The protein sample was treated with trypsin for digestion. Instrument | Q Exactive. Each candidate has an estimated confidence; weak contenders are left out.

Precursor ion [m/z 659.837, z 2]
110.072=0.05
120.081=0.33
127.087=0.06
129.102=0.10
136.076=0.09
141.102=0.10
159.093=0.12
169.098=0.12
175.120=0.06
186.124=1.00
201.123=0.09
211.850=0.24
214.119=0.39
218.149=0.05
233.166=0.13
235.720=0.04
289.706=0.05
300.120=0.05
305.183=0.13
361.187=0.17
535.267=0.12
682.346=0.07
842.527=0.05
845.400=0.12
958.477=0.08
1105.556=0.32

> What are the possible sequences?
* NVFIYFTESAK | almost certain

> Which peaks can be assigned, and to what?
- 120.081: immonium F
- 129.102: y1-H2O+
- 136.076: immonium Y
- 186.124: a2+
- 201.123: y2-NH3+
- 214.119: b2+
- 218.149: y2+
- 305.183: y3+
- 361.187: b3+
- 535.267: y5+
- 682.346: y6+
- 845.400: y7+
- 958.477: y8+
- 1105.556: y9+

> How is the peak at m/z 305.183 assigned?
Assignment for m/z 305.183: y3+, i.e. the last 3 residues (SAK), charge 1+.

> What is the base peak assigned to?
You are looking at a2+ at m/z 186.124, which corresponds to the first 2 residues (NV), charge 1+, minus CO.